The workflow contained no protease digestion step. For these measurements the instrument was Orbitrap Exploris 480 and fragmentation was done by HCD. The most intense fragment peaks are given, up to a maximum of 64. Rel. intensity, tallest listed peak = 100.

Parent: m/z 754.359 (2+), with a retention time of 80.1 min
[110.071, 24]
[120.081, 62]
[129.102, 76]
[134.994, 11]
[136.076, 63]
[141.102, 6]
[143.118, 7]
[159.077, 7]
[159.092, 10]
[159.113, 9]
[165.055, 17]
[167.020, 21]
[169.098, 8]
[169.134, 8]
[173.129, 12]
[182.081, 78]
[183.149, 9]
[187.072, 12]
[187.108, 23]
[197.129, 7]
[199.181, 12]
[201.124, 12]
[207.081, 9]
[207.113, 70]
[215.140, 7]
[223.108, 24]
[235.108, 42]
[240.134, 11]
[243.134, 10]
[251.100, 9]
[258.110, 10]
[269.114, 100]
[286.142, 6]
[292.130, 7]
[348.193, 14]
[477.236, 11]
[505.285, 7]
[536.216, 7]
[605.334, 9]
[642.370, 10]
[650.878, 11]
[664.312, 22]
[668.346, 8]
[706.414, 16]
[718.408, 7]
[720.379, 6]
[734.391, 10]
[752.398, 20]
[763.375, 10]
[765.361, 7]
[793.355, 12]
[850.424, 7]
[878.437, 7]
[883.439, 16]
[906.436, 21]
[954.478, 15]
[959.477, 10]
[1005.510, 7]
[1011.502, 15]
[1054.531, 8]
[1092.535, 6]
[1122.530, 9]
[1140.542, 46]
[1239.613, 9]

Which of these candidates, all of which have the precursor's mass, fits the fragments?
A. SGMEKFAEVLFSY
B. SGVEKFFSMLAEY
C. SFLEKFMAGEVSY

Choice C, SFLEKFMAGEVSY. Match counts for b and y ions: 4 for A, 1 for B and 12 for C.

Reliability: confident
Peak assignments: 182.081 -> y1; 269.114 -> y2; 235.108 -> b2; 348.193 -> b3; 477.236 -> b4; 605.334 -> b5; 752.398 -> b6; 883.439 -> b7; 954.478 -> b8; 1011.502 -> b9; 1140.542 -> b10; 1239.613 -> b11; 251.100 -> y2-H2O; 734.391 -> b6-H2O; 1122.530 -> b10-H2O; 207.113 -> a2; 159.077 -> int GE-CO; 159.113 -> int VS-CO; 169.098 -> int VS-H2O; 187.072 -> int GE; 187.108 -> int VS; 215.140 -> int LE-CO; 243.134 -> int LE; 258.110 -> int AGE; 286.142 -> int GEV; 120.081 -> immonium F; 136.076 -> immonium Y